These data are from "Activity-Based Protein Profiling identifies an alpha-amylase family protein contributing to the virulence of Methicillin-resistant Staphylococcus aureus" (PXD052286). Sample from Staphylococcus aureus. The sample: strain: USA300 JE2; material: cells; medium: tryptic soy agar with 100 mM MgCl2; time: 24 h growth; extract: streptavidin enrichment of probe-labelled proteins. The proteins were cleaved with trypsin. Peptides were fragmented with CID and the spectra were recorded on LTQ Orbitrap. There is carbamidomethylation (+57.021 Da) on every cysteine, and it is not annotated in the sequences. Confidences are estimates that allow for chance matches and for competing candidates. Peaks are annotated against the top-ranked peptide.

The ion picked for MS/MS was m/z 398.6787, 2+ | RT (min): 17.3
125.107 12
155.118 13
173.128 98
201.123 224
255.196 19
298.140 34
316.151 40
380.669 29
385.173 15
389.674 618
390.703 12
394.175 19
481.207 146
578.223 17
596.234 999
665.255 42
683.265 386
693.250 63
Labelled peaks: a(2) (173.13) | b(2) (201.12) | b(3)-H2O (298.14) | b(3) (316.15) | b(4)-H2O (385.17) | parent-H2O^2+ (389.67) | y(3) (394.18) | y(4) (481.21) | y(5)-H2O (578.22) | y(5) (596.23) | y(6)-H2O (665.26) | y(6) (683.27)
Leading candidate: LSDSSCK (0.98)
Modifications: only the fixed ones
Monoisotopic mass: 795.3433 Da
Precursor mass error: -0.5 ppm
Peptide ends: one end was not made by the enzyme
Order not shown by the fragments: S5-K7